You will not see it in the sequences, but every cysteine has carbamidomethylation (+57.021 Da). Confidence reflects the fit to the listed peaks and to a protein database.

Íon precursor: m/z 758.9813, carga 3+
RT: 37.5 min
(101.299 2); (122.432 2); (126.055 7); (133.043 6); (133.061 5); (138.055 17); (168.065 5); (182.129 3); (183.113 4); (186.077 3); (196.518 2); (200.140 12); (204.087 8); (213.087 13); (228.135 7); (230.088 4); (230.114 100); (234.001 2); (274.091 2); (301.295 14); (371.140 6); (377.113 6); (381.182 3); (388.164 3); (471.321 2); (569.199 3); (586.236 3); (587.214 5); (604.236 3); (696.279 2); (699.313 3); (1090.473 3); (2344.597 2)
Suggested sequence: QVCTDINECETGQHNCVPN (prob. 0.90)
Modified residues: only the fixed ones; Chemical formula: C88H139N29O36S3; Mass error: +5.3 ppm; Explained intensity: 65%; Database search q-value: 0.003; From protein: Cartilage oligomeric matrix protein (COMP, P49747); Position in protein: 176-194; Measured neutral mass: 2273.922 Da; Termini: one end was not made by the enzyme; Order taken from the database: Q1-V2, T4-D5, I6-V17
Peak annotations:
(101.299 2) <?>; (122.432 2) <?>; (126.055 7) <?>; (133.043 6) <immonium C(cam)>; (133.061 5) <y1>; (138.055 17) <?>; (168.065 5) <?>; (182.129 3) <?>; (183.113 4) <?>; (186.077 3) <?>; (196.518 2) <?>; (200.140 12) <a2>; (204.087 8) <?>; (213.087 13) <y2-NH3>; (228.135 7) <b2>; (230.088 4) <?>; (230.114 100) <y2>; (234.001 2) <?>; (274.091 2) <?>; (301.295 14) <?>; (371.140 6) <b3-NH3>; (377.113 6) <int(CTD)>; (381.182 3) <?>; (388.164 3) <b3>; (471.321 2) <?>; (569.199 3) <?>; (586.236 3) <b5-H2O>; (587.214 5) <b5-NH3>; (604.236 3) <b5>; (696.279 2) <?>; (699.313 3) <b6-H2O>; (1090.473 3) <?>; (2344.597 2) <?>

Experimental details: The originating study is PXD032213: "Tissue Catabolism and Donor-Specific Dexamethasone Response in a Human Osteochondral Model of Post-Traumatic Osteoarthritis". Organism of origin: Homo sapiens. Recorded for this sample: material: articular cartilage; clinical group: normal (Collins grade 0-1); treatment: no treatment; time: 21 days culture; medium: low-glucose phenol red-free DMEM. Protease used: trypsin. The fragmentation method was HCD, and the measurements were made on Q Exactive HF-X.